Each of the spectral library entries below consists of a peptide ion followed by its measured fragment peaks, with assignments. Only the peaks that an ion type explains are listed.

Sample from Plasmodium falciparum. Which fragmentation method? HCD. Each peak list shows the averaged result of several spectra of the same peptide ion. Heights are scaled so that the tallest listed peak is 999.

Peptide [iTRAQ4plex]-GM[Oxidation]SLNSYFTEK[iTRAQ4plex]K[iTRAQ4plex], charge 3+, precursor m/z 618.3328
[
136.075: 601 immonium Y
145.109: 133 whole tag
201.124: 85 int(SL)
228.134: 68 int(LN)
282.211: 99 y2++
291.217: 399 y1
397.258: 112 y4++
436.201: 71 b3
470.792: 100 y5++
563.415: 155 y2
595.842: 106 y7++
597.004: 999 p-CH4SO+++
599.328: 125 b5-CH4SO
652.862: 102 y8++
663.329: 90 b5
686.363: 109 b6-CH4SO
692.460: 84 y3
709.403: 133 y9++
732.349: 75 b6-H2O
750.359: 100 b6
752.921: 72 y10++
793.507: 296 y4
940.577: 283 y5
]
ID confidence: high, 99%

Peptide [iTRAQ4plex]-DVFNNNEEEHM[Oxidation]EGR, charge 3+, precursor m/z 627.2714
[
110.069: 765 immonium H
145.105: 164 whole tag
158.089: 117 y1-NH3
175.115: 232 y1
215.110: 78 y2-NH3
229.089: 123 int(NN)
232.136: 678 y2
249.094: 117 int(EH-H2O)
260.132: 999 b1
262.114: 80 int(FN)
267.104: 92 int(EH)
291.138: 378 y5-CH4SO++
323.137: 94 y5++
331.204: 244 a2
343.167: 106 y3-H2O
359.199: 900 b2
361.177: 342 y3
444.214: 699 y4-CH4SO
478.272: 218 a3
506.266: 482 b3
508.212: 128 y4
581.272: 480 y5-CH4SO
620.309: 481 b4
645.270: 97 y5
710.314: 268 y6-CH4SO
734.351: 262 b5
839.356: 200 y7-CH4SO
848.394: 87 b6
]
ID confidence: high, 99%

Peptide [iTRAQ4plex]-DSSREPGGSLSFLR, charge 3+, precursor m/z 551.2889
[
145.108: 260 whole tag
158.092: 251 y1-NH3
175.119: 999 y1
235.108: 95 int(SF)
260.136: 233 b1
271.177: 186 y2-NH3
288.204: 95 y2
295.655: 389 b4++
299.136: 94 int(PGGS)
360.176: 179 b5++
435.272: 111 y3
467.262: 104 y9++
500.234: 103 b9-H2O++
509.240: 349 b9++
522.304: 360 y4
545.285: 127 p-H2O+++
565.782: 233 b10++
573.275: 273 b4-NH3
600.293: 359 b11-H2O++
609.298: 349 b11++
635.389: 146 y5
696.866: 438 y13++
702.318: 232 b5-NH3
722.421: 106 y6
779.442: 168 y7
836.463: 328 y8
933.516: 502 y9
]
ID confidence: high, 99%